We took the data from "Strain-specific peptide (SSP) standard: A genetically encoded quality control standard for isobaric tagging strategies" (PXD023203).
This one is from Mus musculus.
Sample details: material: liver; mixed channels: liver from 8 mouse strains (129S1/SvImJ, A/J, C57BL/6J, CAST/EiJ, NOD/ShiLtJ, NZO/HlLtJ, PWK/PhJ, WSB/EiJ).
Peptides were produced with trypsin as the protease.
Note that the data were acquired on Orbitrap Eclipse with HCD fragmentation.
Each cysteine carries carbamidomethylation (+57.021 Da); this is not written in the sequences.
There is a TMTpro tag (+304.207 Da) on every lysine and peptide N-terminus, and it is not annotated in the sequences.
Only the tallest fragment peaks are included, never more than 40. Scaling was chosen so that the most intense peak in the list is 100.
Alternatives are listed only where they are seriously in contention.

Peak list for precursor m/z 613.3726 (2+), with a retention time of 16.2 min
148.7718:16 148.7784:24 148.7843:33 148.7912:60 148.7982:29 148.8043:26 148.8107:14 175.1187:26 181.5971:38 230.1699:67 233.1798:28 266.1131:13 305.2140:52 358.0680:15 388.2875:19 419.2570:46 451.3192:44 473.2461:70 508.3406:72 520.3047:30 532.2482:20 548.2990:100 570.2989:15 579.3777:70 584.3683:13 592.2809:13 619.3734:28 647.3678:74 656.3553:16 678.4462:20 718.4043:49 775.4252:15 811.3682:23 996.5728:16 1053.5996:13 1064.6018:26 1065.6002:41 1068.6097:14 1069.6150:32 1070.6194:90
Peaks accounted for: 451.3192 (y1), 508.3406 (y2), 579.3777 (y3), 678.4462 (y4), 548.2990 (b3), 647.3678 (b4), 718.4043 (b5), 775.4252 (b6), 520.3047 (a3), 619.3734 (a4), 305.2140 (tag ion)
Candidate: GDAVAGK (90%)
PTMs: only the fixed ones
Precursor error: -1.4 ppm
Bond coverage: 4 of 6
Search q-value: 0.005
Source protein: Uncharacterized protein (9330121J05Rik, Q8CC48)
Protein's organism: Mus musculus
Observed mass: 1224.731 Da